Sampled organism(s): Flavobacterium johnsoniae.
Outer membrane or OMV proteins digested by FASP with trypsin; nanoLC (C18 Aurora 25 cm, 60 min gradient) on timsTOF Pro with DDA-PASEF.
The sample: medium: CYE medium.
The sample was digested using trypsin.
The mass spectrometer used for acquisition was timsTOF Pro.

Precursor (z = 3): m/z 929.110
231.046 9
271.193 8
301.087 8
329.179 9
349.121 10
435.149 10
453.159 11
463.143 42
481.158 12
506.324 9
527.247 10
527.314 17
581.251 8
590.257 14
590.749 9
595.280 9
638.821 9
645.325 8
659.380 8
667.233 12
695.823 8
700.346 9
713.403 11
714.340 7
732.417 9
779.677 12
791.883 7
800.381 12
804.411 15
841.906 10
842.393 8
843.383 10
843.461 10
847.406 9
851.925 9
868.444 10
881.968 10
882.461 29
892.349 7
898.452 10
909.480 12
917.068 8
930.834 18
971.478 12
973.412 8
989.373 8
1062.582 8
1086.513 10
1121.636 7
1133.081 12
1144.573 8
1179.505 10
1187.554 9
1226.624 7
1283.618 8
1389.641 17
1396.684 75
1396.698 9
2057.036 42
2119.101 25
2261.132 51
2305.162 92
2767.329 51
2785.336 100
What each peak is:
y6 714.340
y7 843.383
y12 1396.684
y15++ 881.968
y18 2119.101
y19 2305.162
b4 481.158
b5 667.233
b9 1179.505
b9++ 590.257
b11 1389.641
b13++ 800.381
y19-NH3++ 1144.573
b4-H2O 463.143
b9-H2O++ 581.251
b13-NH3++ 791.883
b14-H2O++ 841.906
b14-NH3++ 842.393
b15-H2O++ 898.452
a4 453.159
precursor 2785.336
Possible identities:
* DDSYWNEIRPIPLTLEESTDYTK - probable, 90%
Modifications: none; Elemental formula: C124H185N29O44; Calculated mass: 2784.3130 Da; Stretches of unproven order: D1-Y4, N6-I8, P10-I11, P12-L13, T14-E16, S18-K23